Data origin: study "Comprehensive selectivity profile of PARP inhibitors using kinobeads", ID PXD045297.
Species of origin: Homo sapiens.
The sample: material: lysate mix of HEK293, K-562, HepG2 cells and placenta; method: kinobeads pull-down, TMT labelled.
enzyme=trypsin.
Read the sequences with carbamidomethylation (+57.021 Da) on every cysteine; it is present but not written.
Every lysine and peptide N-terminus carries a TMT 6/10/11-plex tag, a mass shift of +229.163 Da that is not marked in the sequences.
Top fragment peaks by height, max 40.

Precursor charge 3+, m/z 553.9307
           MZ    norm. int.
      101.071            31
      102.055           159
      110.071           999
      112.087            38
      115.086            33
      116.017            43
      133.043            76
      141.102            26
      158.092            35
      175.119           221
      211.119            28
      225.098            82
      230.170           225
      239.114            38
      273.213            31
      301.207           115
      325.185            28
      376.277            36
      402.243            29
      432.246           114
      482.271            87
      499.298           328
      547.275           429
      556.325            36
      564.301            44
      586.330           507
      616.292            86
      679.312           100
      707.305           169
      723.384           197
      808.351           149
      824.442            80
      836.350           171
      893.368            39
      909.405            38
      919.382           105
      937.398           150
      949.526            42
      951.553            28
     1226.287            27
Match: AMDCETHSPQVR
Assignment confidence: confident, 99%
Modified residues: only the fixed ones | Calculated mass: 1658.7708 Da | Precursor error: -0.3 ppm | Bonds covered: 10 of 11 | Species: Homo sapiens | Precursor neutral mass: 1658.770 Da | Termini: one end was not made by the enzyme
Peaks accounted for: 101.071 imm Q, 102.055 imm E, 110.071 imm H, 112.087 imm R-NH3, 133.043 imm C(cam), 158.092 y1-NH3, 175.119 y1, 211.119 TH-CO internal, 225.098 HS internal, 230.170 whole tag, 239.114 TH internal, 273.213 a1, 301.207 b1, 325.185 PQV internal, 402.243 y3, 432.246 b2, 482.271 y4-NH3, 499.298 y4, 547.275 b3, 586.330 y5, 679.312 a4, 707.305 b4, 723.384 y6, 808.351 a5, 824.442 y7, 836.350 b5, 909.405 a6, 919.382 b6-H2O, 937.398 b6